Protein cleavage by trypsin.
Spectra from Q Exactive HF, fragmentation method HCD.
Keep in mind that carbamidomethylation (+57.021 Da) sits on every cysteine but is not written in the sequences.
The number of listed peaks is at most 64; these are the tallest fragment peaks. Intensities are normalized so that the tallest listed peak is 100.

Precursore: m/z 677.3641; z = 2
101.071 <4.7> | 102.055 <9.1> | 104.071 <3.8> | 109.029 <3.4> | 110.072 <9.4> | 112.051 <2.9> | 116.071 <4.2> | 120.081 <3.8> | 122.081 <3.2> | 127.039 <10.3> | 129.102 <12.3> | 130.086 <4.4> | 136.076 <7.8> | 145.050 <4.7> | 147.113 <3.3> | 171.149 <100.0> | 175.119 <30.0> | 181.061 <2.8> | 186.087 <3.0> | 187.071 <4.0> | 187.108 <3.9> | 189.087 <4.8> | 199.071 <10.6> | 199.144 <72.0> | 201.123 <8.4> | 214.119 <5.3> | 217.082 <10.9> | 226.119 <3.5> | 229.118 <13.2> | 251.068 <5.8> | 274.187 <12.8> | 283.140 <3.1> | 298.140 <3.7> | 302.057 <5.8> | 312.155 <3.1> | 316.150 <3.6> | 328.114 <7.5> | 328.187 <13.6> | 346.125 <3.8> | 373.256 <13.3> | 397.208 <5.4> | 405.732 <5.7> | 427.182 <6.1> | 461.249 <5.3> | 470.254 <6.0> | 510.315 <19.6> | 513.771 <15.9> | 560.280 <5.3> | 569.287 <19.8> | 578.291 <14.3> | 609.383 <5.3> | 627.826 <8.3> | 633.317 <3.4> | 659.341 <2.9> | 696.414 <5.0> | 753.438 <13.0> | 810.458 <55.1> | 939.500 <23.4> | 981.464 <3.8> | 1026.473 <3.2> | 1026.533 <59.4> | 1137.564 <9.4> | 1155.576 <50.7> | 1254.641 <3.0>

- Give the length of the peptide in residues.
  13 residues.

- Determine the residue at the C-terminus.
  It is arginine (R).

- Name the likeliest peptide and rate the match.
  VVESEGGSVHVVR, 0.99

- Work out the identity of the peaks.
  imm. E at 102.06; imm. H at 110.07; a2 at 171.15; y1 at 175.12; int(EG) at 187.07; int(SV) at 187.11; int(ES-CO) at 189.09; int(ES-H2O) at 199.07; b2 at 199.14; int(VE-CO) at 201.12; int(ES) at 217.08; int(VE) at 229.12; y2 at 274.19; int(VES-H2O) at 298.14; int(VES) at 316.15; int(ESE-H2O) at 328.11; b3 at 328.19; int(ESE) at 346.13; y3 at 373.26; b4-H2O at 397.21; y8 2+ at 405.73; y9-H2O 2+ at 461.25; y9 2+ at 470.25; y4 at 510.32; y10 2+ at 513.77; y11-H2O 2+ at 569.29; y11 2+ at 578.29; y5 at 609.38; y12 2+ at 627.83; y6 at 696.41; y7 at 753.44; y8 at 810.46; y9 at 939.50; b10 at 981.46; y10 at 1026.53; y11-H2O at 1137.56; y11 at 1155.58; y12 at 1254.64

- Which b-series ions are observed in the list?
  b2, b3 and b10.

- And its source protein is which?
  Cupin type-1 domain-containing protein (CFC21_057671, A0A9R0GKQ7, Triticum aestivum), residues 70 to 82; the same sequence is also encoded elsewhere (other genes: 2).

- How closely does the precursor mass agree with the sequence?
  The calculated m/z equals 677.3597; accordingly, the error equals +6.5 ppm.